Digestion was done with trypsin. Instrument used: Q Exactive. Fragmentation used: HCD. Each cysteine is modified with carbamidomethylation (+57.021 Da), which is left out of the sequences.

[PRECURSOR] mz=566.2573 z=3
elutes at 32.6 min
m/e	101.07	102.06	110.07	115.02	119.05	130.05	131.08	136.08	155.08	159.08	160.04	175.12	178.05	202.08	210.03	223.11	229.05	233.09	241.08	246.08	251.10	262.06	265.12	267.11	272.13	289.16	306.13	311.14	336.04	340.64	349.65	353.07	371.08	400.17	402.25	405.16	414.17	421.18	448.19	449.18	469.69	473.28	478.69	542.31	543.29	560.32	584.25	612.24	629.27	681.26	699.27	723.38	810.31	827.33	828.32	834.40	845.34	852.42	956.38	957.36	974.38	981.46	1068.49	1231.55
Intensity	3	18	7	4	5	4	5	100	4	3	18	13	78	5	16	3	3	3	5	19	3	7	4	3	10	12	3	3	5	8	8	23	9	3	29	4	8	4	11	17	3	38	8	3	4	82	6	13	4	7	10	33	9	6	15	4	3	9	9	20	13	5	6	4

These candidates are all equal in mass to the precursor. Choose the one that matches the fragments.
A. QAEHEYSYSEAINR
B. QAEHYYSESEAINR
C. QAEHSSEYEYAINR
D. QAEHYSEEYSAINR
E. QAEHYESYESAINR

Candidate D. Match counts for b and y ions: 7 for A, 7 for B, 5 for C, 13 for D and 10 for E.

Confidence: 0.99
Fragment assignments: 101.07 a1, 102.06 imm(E), 110.07 imm(H), 131.08 int(SA-CO), 136.08 imm(Y), 159.08 int(SA), 175.12 y1, 223.11 int(YS-CO), 233.09 int(YS-H2O), 251.10 int(YS), 267.11 int(EH), 272.13 y2-NH3, 289.16 y2, 306.13 b5-H2O++, 311.14 b3-H2O, 349.65 b6-H2O++, 402.25 y3, 414.17 b7-H2O++, 448.19 b4-H2O, 449.18 b4-NH3, 473.28 y4, 478.69 b8-H2O++, 542.31 y5-H2O, 543.29 y5-NH3, 560.32 y5, 612.24 b5-NH3, 629.27 b5, 699.27 b6-NH3, 723.38 y6, 827.33 b7-H2O, 828.32 b7-NH3, 845.34 b7, 852.42 y7, 956.38 b8-H2O, 957.36 b8-NH3, 974.38 b8, 981.46 y8, 1068.49 y9, 1231.55 y10